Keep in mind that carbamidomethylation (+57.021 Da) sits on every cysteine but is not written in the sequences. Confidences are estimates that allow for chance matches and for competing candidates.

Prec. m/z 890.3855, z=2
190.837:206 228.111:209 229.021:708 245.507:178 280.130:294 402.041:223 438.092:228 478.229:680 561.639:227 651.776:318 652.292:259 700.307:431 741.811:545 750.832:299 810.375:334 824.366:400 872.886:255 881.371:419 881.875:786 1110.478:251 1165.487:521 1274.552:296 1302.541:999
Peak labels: y2 (280.13) | y4 (478.23) | b11++ (651.78) | b6-H2O (652.29) | b12++ (700.31) | b13-H2O++ (741.81) | b13++ (750.83) | b14++ (824.37) | parent-H2O++ (881.37) | parent-NH3++ (881.88) | y9 (1110.48) | b10 (1165.49) | a11 (1274.55) | b11 (1302.54)
Candidates:
#1 KTDTSHHDQDHPTFN	high
Elemental formula: C74H106N24O28 | Calculated mass: 1778.7608 Da | Bond coverage: 6 of 14 | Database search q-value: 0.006 | Protein match: Alpha-1-antitrypsin (SERPINA1, P01009) | Protein positions: 34-48 | Organism: Homo sapiens | Neutral mass: 1778.756 Da | Stretches of unproven order: K1-H6, H7-D10

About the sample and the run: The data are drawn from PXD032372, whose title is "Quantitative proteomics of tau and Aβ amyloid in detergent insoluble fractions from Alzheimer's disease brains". Species: Homo sapiens. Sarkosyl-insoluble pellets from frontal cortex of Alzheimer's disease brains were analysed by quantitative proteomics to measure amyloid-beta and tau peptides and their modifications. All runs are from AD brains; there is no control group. Recorded for this sample: material: frontal cortex; clinical group: Alzheimer's disease. Proteins were digested with Lys-N. Instrument: Orbitrap Eclipse (fragmentation by HCD).